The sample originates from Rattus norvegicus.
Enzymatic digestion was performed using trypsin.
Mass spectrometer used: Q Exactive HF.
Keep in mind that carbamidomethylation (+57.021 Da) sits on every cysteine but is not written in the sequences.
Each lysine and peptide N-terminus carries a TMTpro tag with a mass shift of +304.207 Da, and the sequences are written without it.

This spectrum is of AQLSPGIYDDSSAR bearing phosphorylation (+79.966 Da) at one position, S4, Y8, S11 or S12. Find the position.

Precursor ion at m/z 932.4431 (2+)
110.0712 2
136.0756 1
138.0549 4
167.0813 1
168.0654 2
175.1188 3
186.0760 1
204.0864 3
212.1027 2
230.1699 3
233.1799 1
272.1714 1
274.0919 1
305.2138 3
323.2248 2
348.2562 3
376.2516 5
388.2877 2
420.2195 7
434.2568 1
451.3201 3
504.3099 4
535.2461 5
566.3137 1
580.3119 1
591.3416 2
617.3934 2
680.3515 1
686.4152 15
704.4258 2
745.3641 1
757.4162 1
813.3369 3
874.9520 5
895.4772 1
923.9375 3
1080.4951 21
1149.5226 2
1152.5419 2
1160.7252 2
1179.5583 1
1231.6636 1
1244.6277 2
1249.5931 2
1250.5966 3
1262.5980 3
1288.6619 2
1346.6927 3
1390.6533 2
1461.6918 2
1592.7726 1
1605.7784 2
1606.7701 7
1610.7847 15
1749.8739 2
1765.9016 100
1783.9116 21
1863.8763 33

On the basis of y7 at 813.3369 and y10 at 1080.4951, the site that fits is S4, not Y8. The evidence from y4 at 420.2195, y5 at 535.2461 and y10 at 1080.4951 fits S4 and not S11. For y4 at 420.2195, y5 at 535.2461 and y10 at 1080.4951, S4 gives a match and placement on S12 gives none. The peptide is AQLS(+79.97)PGIYDDSSAR; the site is S4.

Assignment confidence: 99%
Annotated peaks:
- y1, 175.1188
- y4, 420.2195
- y5, 535.2461
- y7, 813.3369
- y10, 1080.4951
- b1, 376.2516
- b2, 504.3099
- b3, 617.3934
- y11-98, 1149.5226
- y12-98, 1262.5980
- y13-98, 1390.6533
- b4-98, 686.4152
- b9-98, 1231.6636
- b10-98, 1346.6927
- a1, 348.2562
- precursor-17^2, 923.9375
- precursor, 1863.8763
- Imm-Y, 136.0756
- tag ion, 305.2138